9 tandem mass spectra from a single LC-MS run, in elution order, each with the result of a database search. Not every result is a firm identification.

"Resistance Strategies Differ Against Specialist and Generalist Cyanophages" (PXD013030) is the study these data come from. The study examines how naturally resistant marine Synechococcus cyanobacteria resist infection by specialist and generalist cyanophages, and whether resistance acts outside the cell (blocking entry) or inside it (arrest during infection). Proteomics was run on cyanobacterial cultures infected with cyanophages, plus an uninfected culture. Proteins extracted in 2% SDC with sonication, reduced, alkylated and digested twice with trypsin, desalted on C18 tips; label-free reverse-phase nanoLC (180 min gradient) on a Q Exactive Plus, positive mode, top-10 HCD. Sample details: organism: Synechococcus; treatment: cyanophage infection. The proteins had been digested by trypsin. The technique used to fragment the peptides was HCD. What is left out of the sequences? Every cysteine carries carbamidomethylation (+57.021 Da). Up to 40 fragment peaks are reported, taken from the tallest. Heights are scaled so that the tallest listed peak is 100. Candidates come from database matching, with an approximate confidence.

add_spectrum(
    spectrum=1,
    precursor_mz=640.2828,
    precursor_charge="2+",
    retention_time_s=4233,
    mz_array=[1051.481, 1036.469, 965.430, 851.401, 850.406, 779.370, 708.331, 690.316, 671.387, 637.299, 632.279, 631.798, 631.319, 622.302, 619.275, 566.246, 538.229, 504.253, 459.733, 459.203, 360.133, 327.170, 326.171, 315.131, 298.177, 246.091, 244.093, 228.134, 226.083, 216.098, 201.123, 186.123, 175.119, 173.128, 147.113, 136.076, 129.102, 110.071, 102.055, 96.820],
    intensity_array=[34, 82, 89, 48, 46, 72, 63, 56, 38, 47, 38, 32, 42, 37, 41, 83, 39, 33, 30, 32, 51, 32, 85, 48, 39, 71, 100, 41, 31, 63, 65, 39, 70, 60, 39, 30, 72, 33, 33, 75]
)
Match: NEADAAAVEAM[Dioxidation]R, high
Assigned peaks:
- y1+ +R, 175.119
- y4+ +EAM[Dioxidation], 538.229
- y5+ +V, 637.299
- y6+ +A, 708.331
- y7+ +A, 779.370
- y8+ +A, 850.406
- y9+ +D, 965.430
- y10+ +A, 1036.469
- b2+ +NE, 244.093
- b3+ +A, 315.131
- y6-H2O+, 690.316
- b2-H2O+, 226.083
- a2+, 216.098
- immonium E, 102.055

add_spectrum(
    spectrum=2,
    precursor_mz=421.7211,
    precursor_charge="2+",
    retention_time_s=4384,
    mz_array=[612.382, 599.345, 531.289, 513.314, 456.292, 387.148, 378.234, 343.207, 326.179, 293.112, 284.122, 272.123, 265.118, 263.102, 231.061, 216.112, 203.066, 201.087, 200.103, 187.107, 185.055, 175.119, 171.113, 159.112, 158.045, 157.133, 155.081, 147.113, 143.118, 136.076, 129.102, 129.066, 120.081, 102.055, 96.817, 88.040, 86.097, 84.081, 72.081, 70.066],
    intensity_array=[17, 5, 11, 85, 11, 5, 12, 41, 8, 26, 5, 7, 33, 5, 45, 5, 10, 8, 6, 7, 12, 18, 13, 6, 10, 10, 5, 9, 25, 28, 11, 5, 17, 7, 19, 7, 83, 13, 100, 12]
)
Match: N[Deamidated]DVGLPAR, very high
Assigned peaks:
- y1+ +R, 175.119
- y3+ +PA, 343.207
- y4+ +L, 456.292
- y5+ +G, 513.314
- y6+ +V, 612.382
- b2+ +N[Deamidated]D, 231.061
- b4+ +VG, 387.148
- y3-NH3+, 326.179
- a1+, 88.040
- a2+, 203.066
- int GL-CO, 143.118
- int GL, 171.113
- int DVG, 272.123
- immonium P, 70.066
- immonium V, 72.081
- immonium L/I, 86.097

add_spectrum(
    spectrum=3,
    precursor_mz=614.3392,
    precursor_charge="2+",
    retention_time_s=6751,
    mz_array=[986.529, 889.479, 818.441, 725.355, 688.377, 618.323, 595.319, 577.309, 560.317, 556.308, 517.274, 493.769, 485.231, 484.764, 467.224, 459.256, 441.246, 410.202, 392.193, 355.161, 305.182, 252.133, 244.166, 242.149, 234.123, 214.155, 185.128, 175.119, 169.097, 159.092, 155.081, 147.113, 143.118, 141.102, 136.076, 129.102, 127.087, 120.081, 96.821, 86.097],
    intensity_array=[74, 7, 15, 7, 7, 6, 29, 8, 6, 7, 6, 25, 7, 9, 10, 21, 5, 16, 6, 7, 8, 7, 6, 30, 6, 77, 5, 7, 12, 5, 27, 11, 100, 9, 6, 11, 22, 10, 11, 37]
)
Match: unassigned

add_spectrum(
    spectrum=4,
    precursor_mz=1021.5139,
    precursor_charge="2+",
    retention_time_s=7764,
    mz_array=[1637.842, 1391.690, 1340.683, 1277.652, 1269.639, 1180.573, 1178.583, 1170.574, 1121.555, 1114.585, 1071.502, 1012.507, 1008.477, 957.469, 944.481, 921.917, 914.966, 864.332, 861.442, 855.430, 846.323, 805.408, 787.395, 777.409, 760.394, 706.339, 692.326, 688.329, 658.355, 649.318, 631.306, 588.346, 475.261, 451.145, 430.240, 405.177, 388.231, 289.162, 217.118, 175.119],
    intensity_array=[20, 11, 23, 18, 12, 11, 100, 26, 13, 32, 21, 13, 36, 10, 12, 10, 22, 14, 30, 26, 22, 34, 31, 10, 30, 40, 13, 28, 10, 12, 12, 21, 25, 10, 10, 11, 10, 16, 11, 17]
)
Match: Q[Deamidated]FQPTVAVVSEPAEQPASR, low; else QFQ[Deamidated]PTVAVVSEPAEQPASR, very low
Assigned peaks (first sequence):
- y1+ +R, 175.119
- y4+ +PAS, 430.240
- y8+, 855.430
- y10+ +SE, 1071.502
- y11+ +V, 1170.574
- y12+ +V, 1269.639
- y13+ +A, 1340.683
- y16+ +PTV, 1637.842
- b3+ +Q[Deamidated]FQ, 405.177
- precursor-H2O++, 1012.507

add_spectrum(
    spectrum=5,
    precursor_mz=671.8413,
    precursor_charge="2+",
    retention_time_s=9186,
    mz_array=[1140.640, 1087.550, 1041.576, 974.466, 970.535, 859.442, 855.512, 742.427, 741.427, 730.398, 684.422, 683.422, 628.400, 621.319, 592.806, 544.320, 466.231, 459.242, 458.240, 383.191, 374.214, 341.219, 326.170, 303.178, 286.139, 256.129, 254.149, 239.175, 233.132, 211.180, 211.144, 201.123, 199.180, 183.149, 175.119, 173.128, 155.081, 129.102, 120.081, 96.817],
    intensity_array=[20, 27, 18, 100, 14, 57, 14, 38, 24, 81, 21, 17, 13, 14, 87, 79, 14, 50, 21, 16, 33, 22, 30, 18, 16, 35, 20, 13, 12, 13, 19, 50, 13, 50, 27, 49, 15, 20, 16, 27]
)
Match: TGPLDEWGIAGAR, very high
Assigned peaks:
- y1+ +R, 175.119
- y3+ +GA, 303.178
- y4+ +A, 374.214
- y6+ +GI, 544.320
- y7+ +W, 730.398
- y8+ +E, 859.442
- y9+ +D, 974.466
- y10+ +L, 1087.550
- y11++ +P, 592.806
- y12++ +G, 621.319
- b3+ +TGP, 256.129
- b5-H2O+, 466.231
- int GP, 155.081
- int PL-CO, 183.149
- int PL, 211.144
- int PLD, 326.170
- int GPLD, 383.191

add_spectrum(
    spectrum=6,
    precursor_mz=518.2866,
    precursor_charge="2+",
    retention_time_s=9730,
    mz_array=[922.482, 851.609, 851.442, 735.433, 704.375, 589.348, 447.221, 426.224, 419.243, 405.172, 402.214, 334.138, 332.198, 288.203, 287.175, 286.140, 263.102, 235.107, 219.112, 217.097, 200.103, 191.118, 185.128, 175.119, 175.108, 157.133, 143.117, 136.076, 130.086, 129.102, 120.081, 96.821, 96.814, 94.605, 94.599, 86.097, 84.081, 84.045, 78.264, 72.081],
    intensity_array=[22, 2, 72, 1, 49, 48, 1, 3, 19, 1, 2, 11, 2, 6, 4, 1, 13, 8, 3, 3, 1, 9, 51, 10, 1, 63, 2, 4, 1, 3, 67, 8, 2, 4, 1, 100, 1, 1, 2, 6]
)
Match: LAFDAVMLR, very high
Assigned peaks:
- y1+ +R, 175.119
- y2+ +L, 288.203
- y3+ +M, 419.243
- y5+ +AV, 589.348
- y6+ +D, 704.375
- y7+ +F, 851.442
- y7++, 426.224
- y8+ +A, 922.482
- b2+ +LA, 185.128
- b3+ +F, 332.198
- b4+ +D, 447.221
- y3-NH3+, 402.214
- a2+, 157.133
- int AF-CO, 191.118
- int AF, 219.112
- int FD-CO, 235.107
- int FD, 263.102
- int DAV, 286.140
- int AFD, 334.138
- immonium V, 72.081
- immonium L/I, 86.097
- immonium F, 120.081

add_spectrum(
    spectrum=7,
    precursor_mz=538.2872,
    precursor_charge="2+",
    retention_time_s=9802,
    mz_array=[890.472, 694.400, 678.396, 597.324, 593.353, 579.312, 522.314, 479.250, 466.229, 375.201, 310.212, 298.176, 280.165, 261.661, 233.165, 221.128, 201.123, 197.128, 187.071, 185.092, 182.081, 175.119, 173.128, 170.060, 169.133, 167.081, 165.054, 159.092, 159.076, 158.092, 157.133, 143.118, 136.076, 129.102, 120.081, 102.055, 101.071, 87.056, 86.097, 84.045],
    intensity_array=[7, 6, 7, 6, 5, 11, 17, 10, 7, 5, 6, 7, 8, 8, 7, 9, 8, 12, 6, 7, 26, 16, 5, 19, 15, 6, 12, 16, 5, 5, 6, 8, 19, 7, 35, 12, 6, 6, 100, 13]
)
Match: EGTPVLPSIY, moderate
Assigned peaks:
- y1+ +Y, 182.081
- y4+ +PSI, 479.250
- b2+ +EG, 187.071
- b6+, 597.324
- b5-H2O+, 466.229
- b6-H2O+, 579.312
- a1+, 102.055
- a2+, 159.076
- int PS-H2O, 167.081
- int PV-CO, 169.133
- int SI-CO, 173.128
- int PS, 185.092
- int PV, 197.128
- int SI, 201.123
- int TPV-H2O, 280.165
- int TPV, 298.176
- int PVL, 310.212
- immonium E-H2O, 84.045
- immonium L/I, 86.097
- immonium Y, 136.076

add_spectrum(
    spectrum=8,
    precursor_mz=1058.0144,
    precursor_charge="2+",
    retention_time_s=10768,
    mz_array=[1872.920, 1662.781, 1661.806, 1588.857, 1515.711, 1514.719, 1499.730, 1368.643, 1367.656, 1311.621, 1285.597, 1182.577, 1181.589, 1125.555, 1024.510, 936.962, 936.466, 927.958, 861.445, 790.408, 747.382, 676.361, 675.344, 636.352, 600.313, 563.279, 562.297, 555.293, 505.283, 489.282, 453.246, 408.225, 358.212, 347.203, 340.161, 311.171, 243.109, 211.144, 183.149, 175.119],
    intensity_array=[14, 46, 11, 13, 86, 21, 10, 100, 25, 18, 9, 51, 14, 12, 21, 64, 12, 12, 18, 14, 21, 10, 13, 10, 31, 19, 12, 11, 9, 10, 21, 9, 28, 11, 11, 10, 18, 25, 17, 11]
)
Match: GGQPLFFGEGTYANLSQ[Deamidated]TAR, high
Assigned peaks:
- y1+ +R, 175.119
- y3+ +TA, 347.203
- y5+ +SQ[Deamidated], 563.279
- y6+ +L, 676.361
- y7+ +N, 790.408
- y8+ +A, 861.445
- y9+ +Y, 1024.510
- y10+ +T, 1125.555
- y11+ +G, 1182.577
- y12+ +E, 1311.621
- y13+ +G, 1368.643
- y14+ +F, 1515.711
- y15+ +F, 1662.781
- y17+ +PL, 1872.920
- y17++, 936.962
- b3+ +GGQ, 243.109
- b4+ +P, 340.161
- b5+ +L, 453.246
- b6+ +F, 600.313
- b7+ +F, 747.382
- y17-H2O++, 927.958
- int PL-CO, 183.149
- int PL, 211.144
- int PLF, 358.212
- int PLFF, 505.283

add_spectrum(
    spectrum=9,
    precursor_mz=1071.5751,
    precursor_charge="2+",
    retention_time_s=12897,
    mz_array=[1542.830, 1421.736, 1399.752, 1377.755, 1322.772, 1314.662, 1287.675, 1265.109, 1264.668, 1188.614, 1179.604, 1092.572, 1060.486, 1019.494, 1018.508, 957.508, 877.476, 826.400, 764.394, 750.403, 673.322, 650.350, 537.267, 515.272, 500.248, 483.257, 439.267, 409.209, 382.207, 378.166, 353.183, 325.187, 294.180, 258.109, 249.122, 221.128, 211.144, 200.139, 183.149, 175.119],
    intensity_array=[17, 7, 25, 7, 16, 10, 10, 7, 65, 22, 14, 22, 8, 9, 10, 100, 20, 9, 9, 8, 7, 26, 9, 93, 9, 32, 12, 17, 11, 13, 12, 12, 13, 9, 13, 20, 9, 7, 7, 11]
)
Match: NLPPVDQLPPDIVLDPGWR at M+1, high
Assigned peaks:
- y1+ +R, 175.119
- y4+ +PGW, 515.272
- y11+, 1264.668
- y12+ +L, 1377.755
- y17++, 957.508
- b3+ +NLP, 325.187
- b7+, 764.394
- b8+ +L, 877.476
- a2+, 200.139
- int LP-CO, 183.149
- int LP, 211.144
- int PPV, 294.180
- int PPVD, 409.209
- int PPVDQ, 537.267
- int PPVDQL, 650.350